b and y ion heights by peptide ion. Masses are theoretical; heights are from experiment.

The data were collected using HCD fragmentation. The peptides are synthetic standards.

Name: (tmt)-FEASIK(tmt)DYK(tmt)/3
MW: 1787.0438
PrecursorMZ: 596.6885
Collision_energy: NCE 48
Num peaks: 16
376.276 61 y1
377.239 69 b1
506.281 87 b2
539.339 100 y2
562.858 3 y5^2+
567.850 4 b6^2+
577.318 51 b3
606.374 3 y6^2+
625.363 13 b7^2+
641.892 4 y7^2+
654.366 28 y3
664.350 70 b4
706.414 3 y8^2+
777.434 15 b5
1011.624 3 y4
1211.740 1 y6

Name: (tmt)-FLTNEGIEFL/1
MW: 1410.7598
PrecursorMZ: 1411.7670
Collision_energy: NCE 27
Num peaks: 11
132.102 2 y1
377.239 20 b1
490.323 33 b2
591.370 33 b3
705.413 28 b4
834.456 73 b5
891.477 47 b6
1004.561 88 b7
1035.536 3 y9
1133.604 100 b8
1280.672 65 b9

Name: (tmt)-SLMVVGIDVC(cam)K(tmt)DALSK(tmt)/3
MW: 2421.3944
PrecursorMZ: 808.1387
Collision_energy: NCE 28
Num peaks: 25
317.202 9 b1
376.276 20 y1
430.286 10 b2
463.308 14 y2
561.327 15 b3
576.392 6 y3
640.376 12 y7^2+
647.429 31 y4
660.395 16 b4
689.910 100 y8^2+
747.424 11 y9^2+
759.464 18 b5
762.456 9 y5
803.966 9 y10^2+
830.980 10 b11^2+
832.476 30 y11^2+
882.010 28 y12^2+
888.494 43 b12^2+
924.012 6 b13^2+
931.545 23 y13^2+
980.554 15 b14^2+
997.065 14 y14^2+
1024.070 6 b15^2+
1044.596 22 b8
1053.607 6 y15^2+

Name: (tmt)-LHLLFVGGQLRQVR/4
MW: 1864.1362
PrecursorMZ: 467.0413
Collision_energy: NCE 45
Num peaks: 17
175.119 29 y1
240.660 17 b2^2+
274.187 5 y2
297.202 5 b3^2+
336.219 1 y5^2+
343.254 83 b1
353.744 2 b4^2+
402.246 8 y3
457.270 12 y8^2+
480.313 100 b2
506.804 10 y9^2+
580.338 10 y10^2+
593.397 14 b3
636.880 2 y11^2+
654.406 9 b10^2+
706.481 2 b4
913.533 3 y8

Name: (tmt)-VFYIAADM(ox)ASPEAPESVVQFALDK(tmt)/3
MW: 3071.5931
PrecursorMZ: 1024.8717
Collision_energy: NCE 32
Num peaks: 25
329.239 18 b1
376.276 96 y1
476.307 13 b2
491.303 62 y2
604.387 62 y3
618.363 8 y9^2+
639.370 30 b3
675.424 75 y4
731.411 61 y11^2+
752.454 67 b4
766.930 9 y12^2+
822.492 67 y5
823.492 100 b5
879.977 28 y14^2+
894.529 67 b6
950.551 61 y6
1009.556 51 b7
1049.619 69 y7
1148.688 13 y8
1156.591 15 b8
1227.628 27 b9
1235.720 17 y9
1314.660 75 b10
1461.815 59 y11
1611.793 12 b13

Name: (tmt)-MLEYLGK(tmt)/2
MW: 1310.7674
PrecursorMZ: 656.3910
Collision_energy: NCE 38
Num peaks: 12
361.211 100 b1
376.276 28 y1
433.297 96 y2
474.295 50 b2
546.381 54 y3
603.337 99 b3
709.445 64 y4
766.401 62 b4
838.487 45 y5
879.485 38 b5
936.506 13 b6
951.571 48 y6

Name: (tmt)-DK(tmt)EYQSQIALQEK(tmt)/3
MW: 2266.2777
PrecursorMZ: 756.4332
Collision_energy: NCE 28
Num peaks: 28
345.197 11 b1
351.731 4 b2^2+
376.276 39 y1
416.252 15 b3^2+
497.784 16 b4^2+
505.318 33 y2
561.813 30 b5^2+
605.329 36 b6^2+
633.377 34 y3
669.359 100 b7^2+
702.455 3 b2
725.901 29 b8^2+
746.461 31 y4
761.419 33 b9^2+
817.498 50 y5
817.961 6 b10^2+
831.498 5 b3
881.991 4 b11^2+
930.582 14 y6
962.051 4 y12^2+
994.561 6 b4
1058.641 4 y7
1122.620 9 b5
1145.673 7 y8
1209.652 6 b6
1337.710 10 b7
1450.794 4 b8
1521.831 3 b9

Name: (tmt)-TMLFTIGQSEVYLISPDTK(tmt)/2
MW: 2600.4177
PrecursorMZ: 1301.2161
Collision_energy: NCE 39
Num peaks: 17
331.218 29 b1
376.276 44 y1
462.258 54 b2
477.323 100 y2
575.342 69 b3
689.403 83 y4
722.411 59 b4
776.435 59 y5
823.459 64 b5
889.519 13 y6
936.543 29 b6
993.564 16 b7
1002.603 20 y7
1121.623 21 b8
1165.667 15 y8
1337.697 14 b10
1436.766 20 b11

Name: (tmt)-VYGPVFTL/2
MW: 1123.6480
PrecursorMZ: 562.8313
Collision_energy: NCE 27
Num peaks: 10
132.102 6 y1
233.150 51 y2
329.239 5 b1
380.218 7 y3
492.302 4 b2
549.323 18 b3
646.376 1 b4
745.445 100 b5
892.513 58 b6
993.561 5 b7

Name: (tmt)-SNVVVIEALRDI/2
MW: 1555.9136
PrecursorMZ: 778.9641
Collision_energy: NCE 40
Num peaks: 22
132.102 2 y1
247.129 4 y2
317.202 32 b1
403.230 15 y3
431.245 52 b2
516.314 6 y4
530.314 70 b3
587.351 37 y5
629.382 91 b4
655.903 16 b10^2+
713.417 17 b11^2+
716.394 15 y6
728.450 100 b5
829.478 13 y7
841.534 23 b6
928.546 16 y8
970.577 26 b7
1027.615 18 y9
1041.614 11 b8
1126.683 8 y10
1154.698 3 b9
1240.726 10 y11

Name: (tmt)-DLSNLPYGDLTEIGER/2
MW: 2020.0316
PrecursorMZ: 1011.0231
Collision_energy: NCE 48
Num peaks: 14
175.119 35 y1
304.162 2 y2
345.197 100 b1
361.183 9 y3
458.281 26 b2
474.267 19 y4
545.313 31 b3
603.310 3 y5
659.356 47 b4
704.357 2 y6
772.440 13 b5
817.441 12 y7
989.490 2 y9
1249.606 4 y11

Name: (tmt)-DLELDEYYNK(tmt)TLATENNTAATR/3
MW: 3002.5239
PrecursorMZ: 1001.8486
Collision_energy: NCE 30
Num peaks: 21
175.119 25 y1
345.197 50 b1
587.324 50 b3
747.374 25 y7
810.449 25 y13^2+
815.435 100 b5
871.456 50 b10^2+
921.980 50 b11^2+
944.477 50 b6
949.003 25 y15^2+
977.465 25 y9
978.522 50 b12^2+
1014.041 50 b13^2+
1030.534 25 y16^2+
1048.502 50 y10
1095.055 75 y17^2+
1129.086 25 b15^2+
1161.586 25 y11
1209.111 25 y19^2+
1262.634 25 y12
1330.174 25 y21^2+

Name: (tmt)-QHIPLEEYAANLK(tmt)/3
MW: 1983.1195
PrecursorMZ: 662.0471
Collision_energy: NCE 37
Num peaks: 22
248.147 7 b2^2+
304.690 18 b3^2+
353.216 11 b4^2+
358.229 18 b1
376.276 69 y1
409.758 14 b5^2+
474.279 23 b6^2+
489.360 26 y2
495.288 75 b2
538.801 41 b7^2+
603.403 32 y3
608.372 100 b3
620.332 8 b8^2+
655.851 4 b9^2+
674.440 37 y4
705.424 2 b4
745.477 29 y5
818.509 7 b5
908.540 10 y6
947.551 6 b6
1037.583 4 y7
1076.594 9 b7

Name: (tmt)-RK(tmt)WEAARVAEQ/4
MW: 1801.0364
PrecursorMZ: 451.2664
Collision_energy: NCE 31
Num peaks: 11
147.076 30 y1
248.515 9 b2^3+
353.555 28 b4^3+
377.234 7 b5^3+
452.947 11 b7^3+
485.970 7 b8^3+
509.649 15 b9^3+
552.663 100 b10^3+
708.893 4 y10^2+
744.400 9 y7
873.442 4 y8